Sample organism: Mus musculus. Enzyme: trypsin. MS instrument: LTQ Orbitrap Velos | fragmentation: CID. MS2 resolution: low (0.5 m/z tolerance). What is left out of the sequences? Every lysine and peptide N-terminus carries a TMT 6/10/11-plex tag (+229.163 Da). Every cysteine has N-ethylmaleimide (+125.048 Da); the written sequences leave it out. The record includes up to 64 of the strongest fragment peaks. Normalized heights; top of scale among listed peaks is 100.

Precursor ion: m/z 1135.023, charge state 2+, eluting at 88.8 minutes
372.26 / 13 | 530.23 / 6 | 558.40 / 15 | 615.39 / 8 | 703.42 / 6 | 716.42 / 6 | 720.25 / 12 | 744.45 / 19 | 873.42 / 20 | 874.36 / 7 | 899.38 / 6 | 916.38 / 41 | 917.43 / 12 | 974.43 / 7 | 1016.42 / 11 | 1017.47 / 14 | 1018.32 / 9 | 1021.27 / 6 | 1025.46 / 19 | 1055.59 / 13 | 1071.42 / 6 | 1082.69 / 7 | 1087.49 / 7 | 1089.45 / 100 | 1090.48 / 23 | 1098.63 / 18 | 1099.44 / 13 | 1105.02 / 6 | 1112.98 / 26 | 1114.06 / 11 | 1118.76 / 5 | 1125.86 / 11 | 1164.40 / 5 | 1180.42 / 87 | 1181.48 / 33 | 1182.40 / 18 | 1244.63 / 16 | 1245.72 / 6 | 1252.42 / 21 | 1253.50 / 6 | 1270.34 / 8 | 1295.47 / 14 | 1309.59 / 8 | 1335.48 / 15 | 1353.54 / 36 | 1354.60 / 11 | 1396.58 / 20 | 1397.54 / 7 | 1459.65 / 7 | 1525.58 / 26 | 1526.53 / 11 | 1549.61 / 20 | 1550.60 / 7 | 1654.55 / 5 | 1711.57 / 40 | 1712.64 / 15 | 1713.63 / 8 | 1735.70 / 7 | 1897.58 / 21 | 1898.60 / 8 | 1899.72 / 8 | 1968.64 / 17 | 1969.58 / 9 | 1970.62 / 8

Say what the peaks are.
720.25 y4
916.38 y6
1017.47 y7
1180.42 y8
1295.47 y9
1396.58 y10
1525.58 y11
1654.55 y12
1711.57 y13
1897.58 y14
1968.64 y15
372.26 b2
558.40 b3
615.39 b4
744.45 b5
873.42 b6
974.43 b7
1089.45 b8
1252.42 b9
1353.54 b10
1549.61 b12
1735.70 b13
899.38 y6-NH3
1071.42 b8-H2O
1335.48 b10-H2O
530.23 a3
716.42 a5
1125.86 parent-H2O 2+
874.36 b6 M+1
917.43 y6 M+1
1018.32 y7 M+1
1090.48 b8 M+1
1181.48 y8 M+1
1253.50 b9 M+1
1354.60 b10 M+1
1397.54 y10 M+1
1526.53 y11 M+1
1550.60 b12 M+1
1712.64 y13 M+1
1898.60 y14 M+1
1969.58 y15 M+1

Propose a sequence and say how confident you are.
AAWGEETDYTPVWCMR, probability 99%

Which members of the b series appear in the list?
b2, b3, b4, b5, b6, b7, b8, b9, b10, b12 and b13.